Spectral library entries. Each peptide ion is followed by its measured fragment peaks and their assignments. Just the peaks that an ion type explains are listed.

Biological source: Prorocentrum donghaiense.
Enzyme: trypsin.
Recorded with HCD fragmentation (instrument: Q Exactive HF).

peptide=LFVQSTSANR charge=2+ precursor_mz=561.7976
233.1642 100 <a2>
261.1591 88 <b2>
120.0808 87 <immonium F>
635.3083 73 <y6>
763.3655 61 <y7>
862.4317 49 <y8>
175.1186 31 <y1>
228.1330 22 <internal VQ>
746.3425 19 <y7-NH3>
548.2767 18 <y5>
101.0712 14 <immonium Q>
219.1482 12 <internal FV-CO>
447.2292 11 <y4>
1009.5024 9 <y9>
158.0924 5 <y1-NH3>
247.1425 5 <internal FV>
745.3516 4 <y7-H2O>
289.1593 4 <y2>
112.0873 3 <immonium R-NH3>
360.1942 3 <y3>
315.1661 2 <internal VQS>
How sure: 99%

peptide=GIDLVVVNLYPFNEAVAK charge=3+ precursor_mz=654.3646
136.0755 100 <immonium Y>
143.1176 69 <a2>
875.4609 58 <y8>
286.1394 35 <b3>
120.0807 29 <immonium F>
201.1233 26 <y2-NH3>
171.1125 25 <b2>
229.1179 23 <internal ID>
559.2483 16 <internal PFNEA>
129.1022 15 <y1-H2O>
214.1186 12 <internal VN>
328.1853 12 <internal DLV>
199.1440 12 <internal VV>
217.1335 11 <internal PF-CO>
313.1870 11 <internal VVN>
1038.5227 10 <y9>
147.1125 10 <y1>
171.1484 10 <internal VV-CO>
488.2120 9 <internal PFNE>
498.2892 8 <b5>
228.1331 8 <internal NL>
218.1490 8 <y2>
200.1385 8 <y2-H2O>
631.3364 7 <y6>
359.1703 7 <internal PFN>
427.2561 7 <internal DLVV>
658.3162 7 <internal PFNEAV>
778.4009 7 <y7>
245.1270 7 <internal PF>
327.2014 7 <internal VNL>
597.3569 7 <b6>
399.2213 7 <b4>
185.1640 6 <internal LV-CO>
315.1279 6 <internal NEA>
371.2278 6 <y4-NH3>
262.1172 6 <internal FN>
213.1582 6 <internal LV>
388.2518 6 <y4>
391.1965 5 <internal NLY>
923.5546 5 <b9>
130.0860 5 <y1-NH3>
244.0904 3 <internal NE>
426.2672 3 <internal VVNL>
312.2265 3 <internal LVV>
277.1548 3 <internal LY>
317.2183 2 <y3>
249.1597 2 <internal LY-CO>
414.1971 2 <internal NEAV>
470.2920 2 <a5>
How sure: 99%

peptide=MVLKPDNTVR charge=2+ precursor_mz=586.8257
701.3564 100 <y6>
203.1207 58 <a2>
231.1158 50 <b2>
175.1187 33 <y1>
242.1861 27 <internal LK>
942.5338 22 <y8>
489.2778 18 <y4>
829.4512 15 <y7>
104.0530 9 <immonium M>
569.3553 8 <b5>
326.1884 7 <b3-H2O>
472.2990 6 <b4>
344.1977 5 <b3>
112.0869 5 <immonium R-NH3>
551.3333 5 <b5-H2O>
604.3066 4 <y5>
157.1086 4 <y1-H2O>
415.2313 3 <y7 2+>
375.2416 3 <y3>
How sure: 99%

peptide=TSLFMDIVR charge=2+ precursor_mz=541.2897
120.0808 100 <immonium F>
780.4056 62 <y6>
633.3387 36 <y5>
893.4895 27 <y7>
161.0918 26 <a2>
387.2693 24 <y3>
284.1600 23 <b3-H2O>
189.0868 22 <b2>
175.1181 21 <y1>
502.2989 15 <y4>
171.0754 11 <b2-H2O>
173.1277 9 <internal SL-CO>
257.1603 4 <y2-NH3>
274.1844 3 <y2>
980.5151 3 <y8>
201.1223 2 <internal SL>
How sure: 99%